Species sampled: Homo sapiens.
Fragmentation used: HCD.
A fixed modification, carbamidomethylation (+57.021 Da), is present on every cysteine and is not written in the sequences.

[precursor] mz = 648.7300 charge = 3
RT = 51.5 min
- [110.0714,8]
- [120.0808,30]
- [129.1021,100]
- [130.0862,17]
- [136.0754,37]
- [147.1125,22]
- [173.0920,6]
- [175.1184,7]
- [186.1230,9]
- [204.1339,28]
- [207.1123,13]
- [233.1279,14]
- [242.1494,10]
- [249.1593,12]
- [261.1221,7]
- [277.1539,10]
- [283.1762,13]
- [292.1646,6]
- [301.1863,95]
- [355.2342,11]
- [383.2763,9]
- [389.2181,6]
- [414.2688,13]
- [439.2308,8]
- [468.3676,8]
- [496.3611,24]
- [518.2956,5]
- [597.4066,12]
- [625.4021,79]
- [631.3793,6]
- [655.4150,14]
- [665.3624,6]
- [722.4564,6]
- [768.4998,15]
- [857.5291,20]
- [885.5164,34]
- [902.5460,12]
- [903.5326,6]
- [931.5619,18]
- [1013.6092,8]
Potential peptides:
* RILLEPYKYLLQLPGK (fairly high)
Mods: none; Chemical formula: C94H154N22O22; Calculated mass: 1943.1608 Da; Precursor error: +3.8 ppm; Backbone bonds with an ion: 12 of 15; Protein's organism: Homo sapiens; Measured neutral mass: 1943.168 Da; Residues the ladder does not order: R1-L3, L11-Q12
Identified fragments:
129.1021: y1-18
301.1863: y3
625.4021: b5
136.0754: imm. Y
885.5164: b7
204.1339: y2
496.3611: b4
147.1125: y1
931.5619: y8
130.0862: y1-17
768.4998: y7
655.4150: y6
233.1279: internal PY-28
414.2688: y4
283.1762: y3-18
249.1593: internal YL-28
597.4066: a5
355.2342: internal LLQ
242.1494: internal LQ
277.1539: internal YL
186.1230: y2-18
383.2763: b3
468.3676: a4
1013.6092: b8
261.1221: internal PY
722.4564: b6
292.1646: internal YK
665.3624: internal PYKYL
389.2181: internal PYK
518.2956: internal YLLQ